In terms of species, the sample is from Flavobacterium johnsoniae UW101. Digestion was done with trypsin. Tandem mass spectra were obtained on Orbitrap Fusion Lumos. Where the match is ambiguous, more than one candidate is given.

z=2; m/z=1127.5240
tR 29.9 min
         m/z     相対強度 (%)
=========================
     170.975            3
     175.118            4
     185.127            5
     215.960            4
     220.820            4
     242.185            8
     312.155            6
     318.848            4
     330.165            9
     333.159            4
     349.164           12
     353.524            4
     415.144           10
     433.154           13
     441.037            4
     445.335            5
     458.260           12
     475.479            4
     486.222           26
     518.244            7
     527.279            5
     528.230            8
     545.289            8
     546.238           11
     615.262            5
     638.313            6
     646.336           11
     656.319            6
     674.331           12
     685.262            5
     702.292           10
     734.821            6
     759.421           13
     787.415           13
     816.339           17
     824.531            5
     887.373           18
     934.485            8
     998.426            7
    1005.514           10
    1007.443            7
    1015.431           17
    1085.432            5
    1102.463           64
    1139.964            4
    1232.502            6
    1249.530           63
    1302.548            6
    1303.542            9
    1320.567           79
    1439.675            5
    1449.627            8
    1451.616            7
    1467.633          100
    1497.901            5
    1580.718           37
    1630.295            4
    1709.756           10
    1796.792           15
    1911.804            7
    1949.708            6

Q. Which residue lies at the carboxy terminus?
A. Arginine, written R.

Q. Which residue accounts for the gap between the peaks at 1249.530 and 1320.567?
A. Taking the difference yields 71.037, in agreement with alanine (A), residue mass 71.037.

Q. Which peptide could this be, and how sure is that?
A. KLTDSEIFAFSQANSEHC(pam)R
ID confidence: 0.90
Other possibilities: none

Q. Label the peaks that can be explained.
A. 175.118 = y1 | 242.185 = b2 | 312.155 = internal LTD-H2O | 330.165 = internal LTD | 349.164 = y2 | 433.154 = internal TDSE | 458.260 = b4 | 486.222 = y3 | 527.279 = b5-H2O | 545.289 = b5 | 615.262 = y4 | 646.336 = a6 | 656.319 = b6-H2O | 674.331 = b6 | 685.262 = y5-NH3 | 702.292 = y5 | 759.421 = a7 | 787.415 = b7 | 816.339 = y6 | 887.373 = y7 | 934.485 = b8 | 998.426 = y17-NH3(2+) | 1005.514 = b9 | 1015.431 = y8 | 1085.432 = y9-NH3 | 1102.463 = y9 | 1232.502 = y10-NH3 | 1249.530 = y10 | 1302.548 = y11-H2O | 1303.542 = y11-NH3 | 1320.567 = y11 | 1449.627 = y12-H2O | 1467.633 = y12 | 1580.718 = y13 | 1709.756 = y14 | 1796.792 = y15 | 1911.804 = y16

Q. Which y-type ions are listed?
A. y1, y2, y3, y4, y5, y6, y7, y8, y9, y10, y11, y12, y13, y14, y15 and y16.

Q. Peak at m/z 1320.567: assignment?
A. The annotation at m/z 1320.567 is y11, which stands for the last 11 residues (AFSQANSEHCR), charge 1+.

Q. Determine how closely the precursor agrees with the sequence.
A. The calculated m/z equals 1127.5315; accordingly, the error equals -6.6 ppm.

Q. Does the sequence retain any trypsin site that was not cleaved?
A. 1: after K1.